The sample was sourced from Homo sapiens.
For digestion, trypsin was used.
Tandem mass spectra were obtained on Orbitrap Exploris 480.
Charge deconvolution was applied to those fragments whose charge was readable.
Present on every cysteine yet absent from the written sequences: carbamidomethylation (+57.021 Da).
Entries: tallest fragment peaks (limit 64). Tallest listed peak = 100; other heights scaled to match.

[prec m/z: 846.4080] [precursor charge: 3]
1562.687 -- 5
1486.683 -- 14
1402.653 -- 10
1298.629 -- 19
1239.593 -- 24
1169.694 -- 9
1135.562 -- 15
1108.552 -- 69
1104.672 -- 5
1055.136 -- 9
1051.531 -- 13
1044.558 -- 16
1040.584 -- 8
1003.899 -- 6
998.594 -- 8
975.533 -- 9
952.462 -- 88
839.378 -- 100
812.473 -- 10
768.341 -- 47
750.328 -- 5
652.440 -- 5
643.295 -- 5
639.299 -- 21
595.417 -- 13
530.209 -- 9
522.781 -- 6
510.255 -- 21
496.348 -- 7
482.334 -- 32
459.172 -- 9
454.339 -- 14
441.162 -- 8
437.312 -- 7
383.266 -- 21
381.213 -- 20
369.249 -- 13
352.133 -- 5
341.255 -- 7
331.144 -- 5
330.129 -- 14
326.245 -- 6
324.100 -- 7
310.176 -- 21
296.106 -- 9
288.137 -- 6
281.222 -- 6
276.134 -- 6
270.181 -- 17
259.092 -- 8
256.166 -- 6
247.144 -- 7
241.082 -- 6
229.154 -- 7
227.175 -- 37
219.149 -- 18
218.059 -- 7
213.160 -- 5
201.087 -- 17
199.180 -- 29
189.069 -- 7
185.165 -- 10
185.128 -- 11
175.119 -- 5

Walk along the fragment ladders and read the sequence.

The neutral mass calculated from the precursor m/z 846.4080 and charge 3+ is 2536.202 Da.

The y ladder begins at 19.018 (water plus a proton) and is read from the C-terminus:
y2 310.176: +291.158 = maybe K + Y; order not shown
y3 381.213: +71.037 = A
y4 510.255: +129.042 = E
y5 639.299: +129.044 = E
y6 768.341: +129.042 = E
y7 839.378: +71.037 = A
y8 952.462: +113.084 = L/I
y9 1051.531: +99.069 = V
y10 1108.552: +57.021 = G
y11 1239.593: +131.041 = M
y12 1402.653: +163.060 = Y
y13 1562.687: +160.034 = C(+57.02)
Step from the last y ion to MH+: 974.52 = an unread stretch

b ions: N-terminus first, starting mass one proton (1.007):
b2 227.175: +226.168 = a gap consistent with L/I + L/I
b3 326.245: +99.070 = V
b4 383.266: +57.021 = G
b5 482.334: +99.068 = V
b6 595.417: +113.083 = L/I
b7 652.440: +57.023 = G
b8 812.473: +160.033 = C(+57.02)
b9 975.533: +163.060 = Y
b10 1135.562: +160.029 = C(+57.02)
b11 1298.629: +163.067 = Y
b13 1486.683: +188.054 = maybe G + M; order not shown

Reading, N- to C-terminus: (226.168 Da)VGVLGCYCYMGVLAEEEA(291.158 Da) (unresolved stretches are given as masses). L = Leu or Ile.

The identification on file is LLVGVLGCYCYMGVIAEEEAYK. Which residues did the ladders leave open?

The gap of 226.168 is LL, calculated 226.168.
The gap of 291.158 is YK, calculated 291.158.
Calculated mass 2536.205 Da; observed 2536.202 Da.

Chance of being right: 0.99
Annotated peaks: 185.128 is int. IA, 185.165 is int. LV-CO, 189.069 is int. MG, 199.180 is a2, 201.087 is int. AE, 213.160 is int. LV, 218.059 is int. GC, 227.175 is b2, 241.082 is int. EE-H2O, 256.166 is int. VGV, 259.092 is int. EE, 270.181 is int. LVG, 288.137 is int. MGV, 296.106 is int. CY-CO, 310.176 is y2, 324.100 is int. CY, 326.245 is b3, 330.129 is int. AEE, 331.144 is int. LGC, 352.133 is int. YMG, 369.249 is int. LVGV, 381.213 is y3, 383.266 is b4, 454.339 is a5, 459.172 is int. AEEE, 482.334 is b5, 510.255 is y4, 595.417 is b6, 639.299 is y5, 652.440 is b7, 750.328 is y6-H2O, 768.341 is y6, 812.473 is b8, 839.378 is y7, 952.462 is y8, 975.533 is b9, 1051.531 is y9, 1108.552 is y10, 1135.562 is b10, 1239.593 is y11, 1298.629 is b11, 1402.653 is y12, 1486.683 is b13, 1562.687 is y13